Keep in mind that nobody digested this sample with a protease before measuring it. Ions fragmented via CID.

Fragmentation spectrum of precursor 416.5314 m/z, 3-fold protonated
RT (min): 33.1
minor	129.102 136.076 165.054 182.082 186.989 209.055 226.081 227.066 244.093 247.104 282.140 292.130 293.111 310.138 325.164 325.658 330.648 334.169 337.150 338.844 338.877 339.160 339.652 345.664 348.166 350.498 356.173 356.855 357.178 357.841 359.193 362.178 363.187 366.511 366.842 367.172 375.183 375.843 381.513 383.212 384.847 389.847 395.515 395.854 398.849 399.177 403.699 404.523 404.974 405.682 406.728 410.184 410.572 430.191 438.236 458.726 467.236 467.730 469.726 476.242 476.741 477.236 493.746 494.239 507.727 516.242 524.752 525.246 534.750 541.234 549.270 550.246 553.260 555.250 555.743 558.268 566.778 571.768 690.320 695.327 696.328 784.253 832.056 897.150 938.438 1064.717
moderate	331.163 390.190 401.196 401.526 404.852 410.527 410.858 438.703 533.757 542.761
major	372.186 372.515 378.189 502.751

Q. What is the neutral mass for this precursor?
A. Taking the proton mass 1.00728 off the m/z and then multiplying by 3 gives 1246.572 Da.

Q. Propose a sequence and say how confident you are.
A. DQKWHDKQY - confident, 99%

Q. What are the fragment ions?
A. 378.189 y8^3; 372.186 b3; 502.751 y7^2; 410.858 precursor-NH3^3; 410.527 precursor-H2O^3; 438.703 y6^2; 533.757 b8^2; 553.260 y4; 558.268 b4; 525.246 b8-NH3^2; 524.752 b8-H2O^2; 469.726 b7^2; 182.082 y1; 345.664 y5^2; 136.076 immonium Y; 244.093 b2; 494.239 y7-NH3^2; 348.166 b5^2; 292.130 y2-H2O; 405.682 b6^2; 227.066 b2-NH3; 566.778 y8^2; 226.081 b2-H2O; 438.236 y3; 310.138 y2; 339.652 b5-NH3^2; 293.111 y2-NH3; 430.191 y6-NH3^2; 493.746 y7-H2O^2; 337.150 y5-NH3^2; 690.320 y5; 695.327 b5; 541.234 b4-NH3; 938.438 b7; 339.160 b5-H2O^2